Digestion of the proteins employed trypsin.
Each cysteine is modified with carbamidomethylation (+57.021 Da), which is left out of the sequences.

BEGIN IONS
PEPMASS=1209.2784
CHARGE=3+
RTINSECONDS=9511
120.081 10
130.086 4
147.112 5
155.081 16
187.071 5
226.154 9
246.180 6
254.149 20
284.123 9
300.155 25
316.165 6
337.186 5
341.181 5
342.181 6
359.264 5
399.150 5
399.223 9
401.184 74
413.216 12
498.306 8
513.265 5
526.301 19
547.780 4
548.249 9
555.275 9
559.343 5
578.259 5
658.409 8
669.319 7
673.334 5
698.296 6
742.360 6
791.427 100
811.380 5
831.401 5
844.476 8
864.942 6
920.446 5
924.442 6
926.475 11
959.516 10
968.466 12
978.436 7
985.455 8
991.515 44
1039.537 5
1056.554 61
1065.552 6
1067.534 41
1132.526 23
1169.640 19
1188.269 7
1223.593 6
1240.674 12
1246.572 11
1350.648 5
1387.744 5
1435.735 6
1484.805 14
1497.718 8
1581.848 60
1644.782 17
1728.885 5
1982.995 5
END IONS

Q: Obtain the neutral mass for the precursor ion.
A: 3624.813 Da, calculated as (m/z − 1.00728) × 3.

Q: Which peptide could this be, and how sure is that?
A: DAIVNPDKDVPEGFYPGVMPPFALPDADVAELVK
Posterior probability: 99%

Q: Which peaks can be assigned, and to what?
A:
ion	m/z
y15^2+	791.427
y10	1056.554
y15	1581.848
b10	1067.534
b3	300.155
internal PGV	254.149
internal PPFAL	526.301
y11	1169.640
internal PG	155.081
y14	1484.805
internal PPFA	413.216
y12	1240.674
b9	968.466
y18-NH3^2+	926.475
F immonium	120.081
internal PEG	284.123
internal PDKDV	555.275
b4	399.223
b14	1497.718
y6	658.409
y8	844.476
y2	246.180
internal PFA	316.165
internal PPF	342.181
y13	1387.744
y1	147.112
internal PDAD	399.150
y5	559.343
y10-NH3	1039.537
y3	359.264
b2	187.071
b5	513.265
internal PDK	341.181
b13	1350.648
y1-NH3	130.086

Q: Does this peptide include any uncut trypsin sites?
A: 1 (after K8).